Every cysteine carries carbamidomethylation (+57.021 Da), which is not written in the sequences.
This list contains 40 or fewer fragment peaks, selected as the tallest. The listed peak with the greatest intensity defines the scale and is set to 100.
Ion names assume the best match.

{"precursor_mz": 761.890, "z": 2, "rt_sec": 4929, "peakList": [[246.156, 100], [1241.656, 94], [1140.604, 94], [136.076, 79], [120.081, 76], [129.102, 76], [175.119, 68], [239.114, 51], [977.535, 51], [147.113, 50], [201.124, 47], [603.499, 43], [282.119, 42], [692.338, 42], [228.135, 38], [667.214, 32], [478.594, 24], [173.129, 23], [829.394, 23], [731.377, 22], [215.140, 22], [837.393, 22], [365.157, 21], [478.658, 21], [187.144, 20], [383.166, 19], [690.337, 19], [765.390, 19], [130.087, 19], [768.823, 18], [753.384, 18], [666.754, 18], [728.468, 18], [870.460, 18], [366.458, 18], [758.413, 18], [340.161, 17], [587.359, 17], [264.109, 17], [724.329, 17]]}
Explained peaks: 175.119 [y1], 246.156 [y2], 587.359 [y5], 977.535 [y8], 1140.604 [y9], 1241.656 [y10], 282.119 [b2], 383.166 [b3], 264.109 [b2-H2O], 365.157 [b3-H2O], 753.384 [p-NH3^2], 228.135 [int(QV)], 239.114 [int(HT)], 136.076 [immonium Y]
Proposed sequence: (carb)-THTYYQVLIDAR
Match confidence: very high
Chemical formula: C68H103N19O21
Calculated monoisotopic mass: 1521.7576 Da
Intensity explained: 49%
Bonds covered: 6 of 11
Protein: Polymerase delta-interacting protein 2 (POLDIP2, Q9Y2S7)
Neutral mass: 1521.765 Da
Order not fixed by the main ion series: T1-H2, Y5-V7, L8-D10

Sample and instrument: Taxon: Homo sapiens. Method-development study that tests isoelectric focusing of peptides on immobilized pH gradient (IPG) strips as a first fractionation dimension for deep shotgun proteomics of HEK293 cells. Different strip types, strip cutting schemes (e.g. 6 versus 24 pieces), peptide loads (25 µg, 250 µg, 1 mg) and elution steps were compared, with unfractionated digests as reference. Conditions of this sample: run type: fraction series; strain: HEK293; material: cells; dose: 25 µg peptide; fraction: 03. Digested with trypsin. Precursors were fragmented using HCD.